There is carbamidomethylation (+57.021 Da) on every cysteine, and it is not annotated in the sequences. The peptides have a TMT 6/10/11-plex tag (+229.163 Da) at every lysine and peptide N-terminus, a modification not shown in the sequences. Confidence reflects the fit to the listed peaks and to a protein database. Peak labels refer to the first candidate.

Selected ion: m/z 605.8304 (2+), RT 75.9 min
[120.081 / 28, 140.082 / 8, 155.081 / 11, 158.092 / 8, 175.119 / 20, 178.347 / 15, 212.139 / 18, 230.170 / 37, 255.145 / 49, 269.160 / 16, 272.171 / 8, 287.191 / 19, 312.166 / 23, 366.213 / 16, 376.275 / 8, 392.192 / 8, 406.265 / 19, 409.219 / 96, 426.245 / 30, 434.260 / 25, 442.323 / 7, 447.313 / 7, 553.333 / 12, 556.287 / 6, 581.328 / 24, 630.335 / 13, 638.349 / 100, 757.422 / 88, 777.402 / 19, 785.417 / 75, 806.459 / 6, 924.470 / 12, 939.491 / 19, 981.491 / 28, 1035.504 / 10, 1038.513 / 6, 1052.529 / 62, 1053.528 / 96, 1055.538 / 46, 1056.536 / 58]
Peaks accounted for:
120.081: imm F
155.081: internal PG
158.092: y1-NH3
175.119: y1
230.170: whole tag
255.145: y2-NH3
272.171: y2
287.191: b1
312.166: y3-NH3
406.265: a2
409.219: y4-NH3
426.245: y4
434.260: b2
553.333: a3
556.287: y5-NH3
581.328: b3
630.335: y6
638.349: b4
757.422: a5
777.402: y7
785.417: b5
924.470: y8
939.491: b7
Ranking:
  GFFGFPGPR	secure
Elemental formula: C57[13C]4H84N13[15N]O12 | Calculated mass: 1209.6498 Da | Precursor mass error: -2.9 ppm | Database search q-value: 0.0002 | Measured neutral mass: 1209.646 Da

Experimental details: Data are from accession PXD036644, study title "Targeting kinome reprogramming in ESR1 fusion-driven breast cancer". Species listed for the study: Homo sapiens and Mus musculus. Sample details: material: patient-derived xenograft tumor; clinical group: ER-positive breast cancer; fraction: 05. The proteins were cleaved with trypsin. Instrument used: LTQ Orbitrap. Fragmentation used: HCD.